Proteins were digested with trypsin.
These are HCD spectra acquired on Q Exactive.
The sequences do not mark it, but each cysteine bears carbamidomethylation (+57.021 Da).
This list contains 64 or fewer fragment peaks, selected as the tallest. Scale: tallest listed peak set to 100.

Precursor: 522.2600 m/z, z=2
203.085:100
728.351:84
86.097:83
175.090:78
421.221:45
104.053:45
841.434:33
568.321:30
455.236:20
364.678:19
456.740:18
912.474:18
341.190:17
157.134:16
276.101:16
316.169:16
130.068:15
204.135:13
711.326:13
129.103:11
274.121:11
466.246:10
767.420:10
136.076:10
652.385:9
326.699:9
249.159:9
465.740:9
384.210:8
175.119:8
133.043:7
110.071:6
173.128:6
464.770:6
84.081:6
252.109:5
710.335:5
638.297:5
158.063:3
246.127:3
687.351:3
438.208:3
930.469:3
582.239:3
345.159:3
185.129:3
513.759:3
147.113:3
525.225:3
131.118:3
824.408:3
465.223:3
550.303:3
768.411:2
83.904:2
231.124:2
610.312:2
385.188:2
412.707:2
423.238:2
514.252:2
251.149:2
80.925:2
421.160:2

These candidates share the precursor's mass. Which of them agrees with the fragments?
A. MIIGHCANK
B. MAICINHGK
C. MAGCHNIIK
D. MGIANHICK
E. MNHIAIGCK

Candidate B, MAICINHGK. The b and y ion matches total 3 for A, 13 for B, 6 for C, 3 for D and 3 for E.

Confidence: 99%
Peak annotations: 147.11 [y1 +K], 204.14 [y2 +G], 341.19 [y3 +H], 455.24 [y4 +N], 568.32 [y5 +I], 728.35 [y6 +C], 364.68 [y6++], 841.43 [y7 +I], 421.22 [y7++], 912.47 [y8 +A], 456.74 [y8++], 203.09 [b2 +MA], 316.17 [b3 +I], 129.10 [y1-H2O], 438.21 [y4-NH3], 711.33 [y6-NH3], 824.41 [y7-NH3], 412.71 [y7-NH3++], 175.09 [a2], 157.13 [internal-AI-CO], 185.13 [internal-AI], 246.13 [internal-IC-CO], 252.11 [internal-NH], 274.12 [internal-IC], 345.16 [internal-AIC], 525.23 [internal-CINH], 84.08 [imm. K-NH3], 86.10 [imm. L/I], 104.05 [imm. M], 110.07 [imm. H], 133.04 [imm. C(cam)]